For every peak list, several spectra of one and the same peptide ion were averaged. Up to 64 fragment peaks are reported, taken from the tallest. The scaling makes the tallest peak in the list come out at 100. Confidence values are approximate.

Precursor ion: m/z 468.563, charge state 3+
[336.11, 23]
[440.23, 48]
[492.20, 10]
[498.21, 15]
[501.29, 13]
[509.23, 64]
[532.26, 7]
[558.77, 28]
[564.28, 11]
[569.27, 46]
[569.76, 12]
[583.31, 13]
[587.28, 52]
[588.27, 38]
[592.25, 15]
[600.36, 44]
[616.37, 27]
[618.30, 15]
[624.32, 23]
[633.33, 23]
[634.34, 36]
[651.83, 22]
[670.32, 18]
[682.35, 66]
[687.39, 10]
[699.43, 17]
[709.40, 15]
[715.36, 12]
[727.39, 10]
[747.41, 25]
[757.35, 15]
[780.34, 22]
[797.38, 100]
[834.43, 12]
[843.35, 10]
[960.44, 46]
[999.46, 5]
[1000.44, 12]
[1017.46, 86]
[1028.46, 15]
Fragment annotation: GYD internal (336.11); y3 (440.23); y8^2+ (509.23); y9^2+ (558.77); y4 (569.27); y10^2+ (587.28); y5 (682.35); y6 (797.38); y7 (960.44); y8-18 (999.46); y8-17 (1000.44); y8 (1017.46)
What it could be:
1. MVGVGYDLEHQR, very strong
Mods: none
Formula: C60H94N18O19S
Bonds covered: 8 of 11

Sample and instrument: Sample organism: Zea mays. Note that fragmentation was by CID.